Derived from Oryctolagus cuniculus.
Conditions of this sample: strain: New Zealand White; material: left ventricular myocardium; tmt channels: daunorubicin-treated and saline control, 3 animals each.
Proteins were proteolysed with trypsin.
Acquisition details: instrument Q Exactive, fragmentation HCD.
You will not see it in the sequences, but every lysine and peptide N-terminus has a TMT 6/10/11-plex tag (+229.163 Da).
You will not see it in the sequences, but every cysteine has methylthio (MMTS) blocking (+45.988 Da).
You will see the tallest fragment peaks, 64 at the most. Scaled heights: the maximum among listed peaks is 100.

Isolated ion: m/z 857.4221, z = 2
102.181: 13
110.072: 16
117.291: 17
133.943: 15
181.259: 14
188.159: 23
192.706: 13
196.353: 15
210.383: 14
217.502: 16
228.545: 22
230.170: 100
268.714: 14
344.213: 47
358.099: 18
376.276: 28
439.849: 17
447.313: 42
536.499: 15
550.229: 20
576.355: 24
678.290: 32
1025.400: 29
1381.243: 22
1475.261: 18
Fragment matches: 376.276 (y1 +K); 447.313 (y2 +A); 576.355 (y3 +E); 344.213 (b1 +N); 550.229 (b3 +CG); 678.290 (b4 +Q); 1025.400 (b7 +MSE); 230.170 (intact tag)
Proposed peptides:
1. NCGQMSEIEAK (prob. 99%)
Elemental formula: C64[13C]8H122N16[15N]2O23S3
Precursor mass error: -0.3 ppm
Bond coverage: 7 of 10
Organism: Oryctolagus cuniculus
Residues the ladder does not order: C2-G3, M5-E7